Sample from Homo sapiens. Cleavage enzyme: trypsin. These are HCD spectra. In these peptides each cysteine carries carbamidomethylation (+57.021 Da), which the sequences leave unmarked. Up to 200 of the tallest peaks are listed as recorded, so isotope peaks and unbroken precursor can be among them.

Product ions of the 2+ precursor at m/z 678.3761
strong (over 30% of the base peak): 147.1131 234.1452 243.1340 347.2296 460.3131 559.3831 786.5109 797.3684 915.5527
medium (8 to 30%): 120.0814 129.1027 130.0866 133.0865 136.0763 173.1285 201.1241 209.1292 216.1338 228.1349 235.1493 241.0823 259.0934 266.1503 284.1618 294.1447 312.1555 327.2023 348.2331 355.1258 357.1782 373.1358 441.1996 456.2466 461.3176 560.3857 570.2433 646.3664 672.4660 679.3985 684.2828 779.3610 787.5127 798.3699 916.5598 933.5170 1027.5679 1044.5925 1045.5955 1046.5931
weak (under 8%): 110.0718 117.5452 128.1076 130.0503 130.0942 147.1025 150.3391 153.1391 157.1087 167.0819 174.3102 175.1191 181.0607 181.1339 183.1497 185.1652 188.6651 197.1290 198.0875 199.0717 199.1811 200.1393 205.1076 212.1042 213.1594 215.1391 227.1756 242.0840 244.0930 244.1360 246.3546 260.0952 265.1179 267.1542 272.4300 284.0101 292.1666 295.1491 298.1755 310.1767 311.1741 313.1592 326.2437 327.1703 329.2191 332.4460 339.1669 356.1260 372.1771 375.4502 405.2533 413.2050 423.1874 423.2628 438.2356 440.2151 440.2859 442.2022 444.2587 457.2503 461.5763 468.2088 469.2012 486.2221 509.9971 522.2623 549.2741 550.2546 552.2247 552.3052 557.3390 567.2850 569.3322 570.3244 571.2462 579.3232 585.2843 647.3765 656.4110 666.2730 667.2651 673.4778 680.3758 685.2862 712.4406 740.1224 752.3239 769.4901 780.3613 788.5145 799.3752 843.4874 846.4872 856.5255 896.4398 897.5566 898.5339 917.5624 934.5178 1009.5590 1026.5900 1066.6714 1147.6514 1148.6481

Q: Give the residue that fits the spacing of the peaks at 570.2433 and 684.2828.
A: The gap is 114.0395, which matches asparagine (N), residue mass 114.0429.

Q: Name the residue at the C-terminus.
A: K, lysine.

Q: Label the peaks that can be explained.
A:
y(1) 147.1131
y(2) 234.1452
y(3) 347.2296
y(4) 460.3131
y(5) 559.3831
y(6) 672.4660
y(7) 786.5109
y(8) 915.5527
y(9) 1044.5925
b(2) 199.0717
b(3) 312.1555
b(4) 441.1996
b(5) 570.2433
b(6) 684.2828
b(7) 797.3684
b(8) 896.4398
y(1)-H2O 129.1027
y(1)-NH3 130.0866
y(2)-H2O 216.1338
y(3)-H2O 329.2191
y(7)-NH3 769.4901
y(8)-NH3 898.5339
y(9)-H2O 1026.5900
y(9)-NH3 1027.5679
b(2)-H2O 181.0607
b(3)-H2O 294.1447
b(4)-H2O 423.1874
b(6)-H2O 666.2730
b(7)-H2O 779.3610
a(3) 284.1618
a(4) 413.2050
int SL-CO 173.1285
int IV-CO 185.1652
int IL-CO 199.1811
int NI-CO 200.1393
int SL 201.1241
int IV 213.1594
int LE-CO 215.1391
int IL 227.1756
int NI 228.1349
int EE-H2O 241.0823
int LE 243.1340
int EN 244.0930
int EE 259.0934
int IVI 326.2437
int NIV 327.2023
int ENI-H2O 339.1669
int EEN-H2O 355.1258
int ENI 357.1782
int LEE 372.1771
int EEN 373.1358
int NIVI 440.2859
int ENIV 456.2466
int LEEN 486.2221
y(2) M+1 235.1493
int EE-H2O M+1 242.0840
int LE M+1 244.1360
int EE M+1 260.0952
b(3)-H2O M+1 295.1491
b(3) M+1 313.1592
y(3) M+1 348.2331
int EEN-H2O M+1 356.1260
b(4) M+1 442.2022
int ENIV M+1 457.2503
y(4) M+1 461.3176
y(5) M+1 560.3857
b(5) M+1 571.2462
b(6) M+1 685.2862
b(7)-H2O M+1 780.3613
y(7) M+1 787.5127
y(7) M+2 788.5145
b(7) M+1 798.3699
b(7) M+2 799.3752
y(8) M+1 916.5598
y(8) M+2 917.5624
y(9) M+1 1045.5955
y(9) M+2 1046.5931

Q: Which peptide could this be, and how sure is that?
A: [Gln->pyro-Glu]-QSLEENIVILSK, confident, 99%

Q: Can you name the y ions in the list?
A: y1, y2, y3, y4, y5, y6, y7, y8 and y9.

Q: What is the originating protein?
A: Hyaluronan mediated motility receptor (HMMR, O75330), residues 273 to 284.

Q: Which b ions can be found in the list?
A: b2, b3, b4, b5, b6, b7 and b8.